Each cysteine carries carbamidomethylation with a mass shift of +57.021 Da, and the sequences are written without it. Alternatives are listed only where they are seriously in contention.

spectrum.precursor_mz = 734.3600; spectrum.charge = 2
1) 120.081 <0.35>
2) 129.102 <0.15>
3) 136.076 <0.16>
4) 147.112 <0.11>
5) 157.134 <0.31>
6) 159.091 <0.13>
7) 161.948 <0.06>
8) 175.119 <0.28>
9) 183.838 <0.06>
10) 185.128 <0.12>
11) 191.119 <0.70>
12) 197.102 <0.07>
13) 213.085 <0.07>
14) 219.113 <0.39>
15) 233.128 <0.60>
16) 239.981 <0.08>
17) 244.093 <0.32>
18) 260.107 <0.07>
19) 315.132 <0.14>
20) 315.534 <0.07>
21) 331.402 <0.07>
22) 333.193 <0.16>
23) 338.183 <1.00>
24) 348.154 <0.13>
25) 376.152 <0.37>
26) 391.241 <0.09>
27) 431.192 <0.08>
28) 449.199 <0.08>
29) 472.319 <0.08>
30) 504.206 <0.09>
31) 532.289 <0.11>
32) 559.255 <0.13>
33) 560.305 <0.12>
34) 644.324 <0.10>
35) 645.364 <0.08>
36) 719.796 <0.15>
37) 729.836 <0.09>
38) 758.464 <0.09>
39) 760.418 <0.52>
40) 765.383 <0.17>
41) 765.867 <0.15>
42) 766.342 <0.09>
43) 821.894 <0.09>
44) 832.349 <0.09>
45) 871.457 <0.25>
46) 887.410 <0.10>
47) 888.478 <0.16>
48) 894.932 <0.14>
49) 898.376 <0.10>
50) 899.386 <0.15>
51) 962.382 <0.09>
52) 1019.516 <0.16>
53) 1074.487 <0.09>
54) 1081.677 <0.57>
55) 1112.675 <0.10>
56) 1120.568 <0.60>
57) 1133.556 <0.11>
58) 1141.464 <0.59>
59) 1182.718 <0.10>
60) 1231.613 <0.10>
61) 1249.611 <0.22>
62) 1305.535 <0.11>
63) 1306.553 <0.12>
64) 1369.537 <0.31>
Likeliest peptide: AFETMQSIDNLAK (99%)
Modified residues: none
Precursor error: -1.4 ppm
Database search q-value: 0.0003
Source protein: Polycomb group protein Psc-like (LOC113501397, A0A7E5WCF4)
Assigned peaks:
y(1): 147.112
y(5): 560.305
y(7): 760.418
y(8): 888.478
y(9): 1019.516
y(10): 1120.568
y(11): 1249.611
b(2): 219.113
b(3): 348.154
b(4): 449.199
y(1)-H2O: 129.102
y(8)-NH3: 871.457
y(11)-H2O: 1231.613
b(4)-H2O: 431.192
a(2): 191.119
imm(F): 120.081

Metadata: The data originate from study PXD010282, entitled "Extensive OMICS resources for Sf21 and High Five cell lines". The study covers Spodoptera frugiperda and Trichoplusia ni. Recorded for this sample: strain: High Five; material: cells; extract: tryptic peptides, high pH reversed-phase prefractionated; method: MaxQuant Andromeda peak list, HCD FTMS. Protein digestion was performed with trypsin. Fragments with a clear isotope pattern were recalculated as singly charged ions.